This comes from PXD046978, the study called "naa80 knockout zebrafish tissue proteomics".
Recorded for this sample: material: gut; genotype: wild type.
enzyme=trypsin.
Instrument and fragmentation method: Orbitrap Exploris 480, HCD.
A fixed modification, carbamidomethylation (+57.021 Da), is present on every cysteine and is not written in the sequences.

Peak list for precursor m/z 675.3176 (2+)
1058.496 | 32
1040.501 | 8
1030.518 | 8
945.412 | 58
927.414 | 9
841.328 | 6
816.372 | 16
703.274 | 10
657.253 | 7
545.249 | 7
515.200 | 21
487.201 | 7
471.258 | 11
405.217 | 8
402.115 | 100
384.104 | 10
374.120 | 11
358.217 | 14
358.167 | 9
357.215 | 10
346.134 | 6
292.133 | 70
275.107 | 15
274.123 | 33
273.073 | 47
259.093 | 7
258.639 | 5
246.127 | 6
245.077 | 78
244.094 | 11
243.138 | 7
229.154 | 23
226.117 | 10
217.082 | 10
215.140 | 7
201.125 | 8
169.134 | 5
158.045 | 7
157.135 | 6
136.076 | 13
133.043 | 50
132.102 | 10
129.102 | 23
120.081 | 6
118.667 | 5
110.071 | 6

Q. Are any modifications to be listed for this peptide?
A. No modifications to list.

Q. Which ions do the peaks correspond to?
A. y(1) (132.102), y(2) (292.133), y(3) (405.217), b(3) (358.167), b(4) (471.258), b(7) (816.372), b(8) (945.412), b(9) (1058.496), y(2)-H2O (274.123), b(2)-NH3 (226.117), b(8)-H2O (927.414), b(9)-H2O (1040.501), internal-KDL (357.215), C(cam) immonium (133.043)

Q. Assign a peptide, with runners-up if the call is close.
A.
1. NKDLSEEELCL (confidence 0.99)

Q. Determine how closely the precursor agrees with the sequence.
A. The calculated m/z equals 675.3163; accordingly, the error equals +1.9 ppm.

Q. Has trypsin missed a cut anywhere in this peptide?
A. Missed cleavages: 1; C-terminal to K2.

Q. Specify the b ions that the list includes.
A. b3, b4, b7, b8 and b9.

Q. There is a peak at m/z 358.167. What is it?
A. Peak m/z 358.167 -> b(3): the first 3 residues (NKD), charge 1+.